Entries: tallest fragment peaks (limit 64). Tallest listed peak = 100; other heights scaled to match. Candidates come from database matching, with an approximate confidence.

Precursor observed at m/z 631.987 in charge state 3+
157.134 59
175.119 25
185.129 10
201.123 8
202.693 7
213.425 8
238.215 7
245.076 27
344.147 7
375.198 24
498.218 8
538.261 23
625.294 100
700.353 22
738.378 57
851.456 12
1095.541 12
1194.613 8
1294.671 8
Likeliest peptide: AITADEVVEDLLSYAER 99%
PTMs: none | Formula: C82H132N20O31 | Explained intensity: 91% | Backbone bonds with an ion: 9 of 16 | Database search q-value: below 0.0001 | Measured neutral mass: 1892.939 Da | Stretches of unproven order: A1-I2, T3-V7, E9-D10, A15-E16
Peak identities:
157.134 59 a2
175.119 25 y1
185.129 10 b2
201.123 8 int. LS
202.693 7 n/a
213.425 8 n/a
238.215 7 n/a
245.076 27 int. DE
344.147 7 int. DEV
375.198 24 y3
498.218 8 n/a
538.261 23 y4
625.294 100 y5
700.353 22 b7
738.378 57 y6
851.456 12 y7
1095.541 12 y9
1194.613 8 y10
1294.671 8 n/a

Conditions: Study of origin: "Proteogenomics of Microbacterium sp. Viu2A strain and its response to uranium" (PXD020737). The sample was taken from Microbacterium sp. Conditions of this sample: strain: Viu2A. Proteins were subjected to digestion with trypsin. Measured on Q Exactive HF.